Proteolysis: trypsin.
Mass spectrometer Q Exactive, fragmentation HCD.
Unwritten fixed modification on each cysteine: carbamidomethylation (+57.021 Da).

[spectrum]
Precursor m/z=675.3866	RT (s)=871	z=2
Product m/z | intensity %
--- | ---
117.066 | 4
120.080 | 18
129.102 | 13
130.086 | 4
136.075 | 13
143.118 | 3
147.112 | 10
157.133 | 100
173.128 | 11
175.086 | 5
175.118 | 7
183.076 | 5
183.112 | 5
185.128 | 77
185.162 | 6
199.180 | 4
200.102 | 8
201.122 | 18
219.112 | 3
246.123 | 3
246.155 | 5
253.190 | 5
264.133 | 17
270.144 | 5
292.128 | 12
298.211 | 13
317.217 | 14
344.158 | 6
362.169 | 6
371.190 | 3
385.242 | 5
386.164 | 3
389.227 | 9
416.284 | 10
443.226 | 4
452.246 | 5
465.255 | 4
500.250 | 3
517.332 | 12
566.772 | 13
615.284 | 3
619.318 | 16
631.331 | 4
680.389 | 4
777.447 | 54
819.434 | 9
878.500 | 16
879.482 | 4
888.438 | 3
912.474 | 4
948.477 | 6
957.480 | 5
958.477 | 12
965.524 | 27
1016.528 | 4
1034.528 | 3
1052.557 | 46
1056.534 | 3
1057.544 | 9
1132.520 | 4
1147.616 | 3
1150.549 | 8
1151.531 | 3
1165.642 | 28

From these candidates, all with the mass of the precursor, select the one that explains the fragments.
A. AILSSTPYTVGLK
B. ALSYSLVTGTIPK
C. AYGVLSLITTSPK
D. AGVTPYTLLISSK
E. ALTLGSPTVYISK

Selected: A, AILSSTPYTVGLK.

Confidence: high
Peak identities: y1-18 at 129.102, y1-17 at 130.086, Imm-Y at 136.075, y1 at 147.112, a2 at 157.133, int LS-28 at 173.128, int LS-18 at 183.112, b2 at 185.128, int LS at 201.122, b3 at 298.211, y3 at 317.217, int TPY-18 at 344.158, int TPY at 362.169, b4 at 385.242, y7(2+) at 389.227, y4 at 416.284, y5 at 517.332, y6 at 680.389, y7 at 777.447, y8 at 878.500, y9 at 965.524, y10 at 1052.557, y11 at 1165.642